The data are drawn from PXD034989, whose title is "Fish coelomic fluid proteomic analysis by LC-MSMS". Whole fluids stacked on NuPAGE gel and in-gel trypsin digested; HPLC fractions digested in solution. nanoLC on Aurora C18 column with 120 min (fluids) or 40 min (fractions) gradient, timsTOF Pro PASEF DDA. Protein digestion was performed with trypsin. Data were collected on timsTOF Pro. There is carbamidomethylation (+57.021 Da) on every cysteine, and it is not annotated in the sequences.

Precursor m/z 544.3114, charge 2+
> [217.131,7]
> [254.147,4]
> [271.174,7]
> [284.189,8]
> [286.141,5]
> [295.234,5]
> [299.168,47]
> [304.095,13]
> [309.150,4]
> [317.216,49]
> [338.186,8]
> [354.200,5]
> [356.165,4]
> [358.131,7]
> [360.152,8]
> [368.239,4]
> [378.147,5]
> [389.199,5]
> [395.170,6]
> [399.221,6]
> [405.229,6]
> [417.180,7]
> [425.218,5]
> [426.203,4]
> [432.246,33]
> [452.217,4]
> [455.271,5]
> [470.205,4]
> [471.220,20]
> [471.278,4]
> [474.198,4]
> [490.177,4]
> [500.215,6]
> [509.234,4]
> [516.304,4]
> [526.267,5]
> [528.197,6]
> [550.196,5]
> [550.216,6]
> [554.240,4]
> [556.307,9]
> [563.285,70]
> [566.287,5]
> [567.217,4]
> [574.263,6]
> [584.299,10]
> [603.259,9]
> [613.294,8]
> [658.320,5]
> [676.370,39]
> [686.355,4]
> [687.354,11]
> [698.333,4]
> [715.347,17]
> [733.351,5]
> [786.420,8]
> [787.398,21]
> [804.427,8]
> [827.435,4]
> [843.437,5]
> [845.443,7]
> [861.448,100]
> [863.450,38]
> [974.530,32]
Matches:
  IIGQLMDGLK (0.99)
PTMs: none
Precursor mass error: -2.3 ppm
Share of listed intensity explained: 57%
Cleavages seen: 7 of 9
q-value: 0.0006
Stretches of unproven order: G8-K10
What each peak is:
- int(DGL), 286.141
- int(IGQ), 299.168
- int(MDG), 304.095
- y(3), 317.216
- int(LMDG), 417.180
- y(4), 432.246
- y(5), 563.285
- y(6), 676.370
- y(7)-H2O, 786.420
- y(7)-NH3, 787.398
- y(7), 804.427
- y(8)-H2O, 843.437
- y(8), 861.448
- y(9), 974.530